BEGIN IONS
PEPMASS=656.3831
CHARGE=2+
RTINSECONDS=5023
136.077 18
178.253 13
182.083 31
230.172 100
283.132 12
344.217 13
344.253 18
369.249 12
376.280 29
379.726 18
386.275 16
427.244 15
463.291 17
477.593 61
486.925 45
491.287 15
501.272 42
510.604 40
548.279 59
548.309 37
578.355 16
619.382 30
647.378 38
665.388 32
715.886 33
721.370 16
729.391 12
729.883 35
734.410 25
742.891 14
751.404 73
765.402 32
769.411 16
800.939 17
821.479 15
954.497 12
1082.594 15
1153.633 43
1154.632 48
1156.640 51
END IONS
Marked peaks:
m/z 376.280: y1
m/z 578.355: y2
m/z 665.388: y3
m/z 821.479: y5
m/z 344.217: b2
m/z 491.287: b3
m/z 548.309: b4
m/z 647.378: b5
m/z 734.410: b6
m/z 463.291: a3
m/z 619.382: a5
m/z 230.172: tag ion
Top hit: (tmt)-GGFGVSW(ox)K(tmt), probability 90%
Modified residues: a TMT 6/10/11-plex tag on the N-terminus, oxidation on W7 and a TMT 6/10/11-plex tag on K8 | Calculated monoisotopic mass: 1310.7389 Da | Precursor error: +9.7 ppm | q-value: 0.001 | Organism: Desulfitobacterium hafniense

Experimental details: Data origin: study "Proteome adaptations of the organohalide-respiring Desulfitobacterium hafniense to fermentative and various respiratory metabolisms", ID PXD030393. Source species: Desulfitobacterium hafniense DCB-2. Sample details: strain: DCB-2; material: cells; extract: OFF-Gel peptide fraction; fraction: 12. Proteolytic enzyme: trypsin. Fragment spectra were generated by HCD and measured on Orbitrap Fusion Lumos.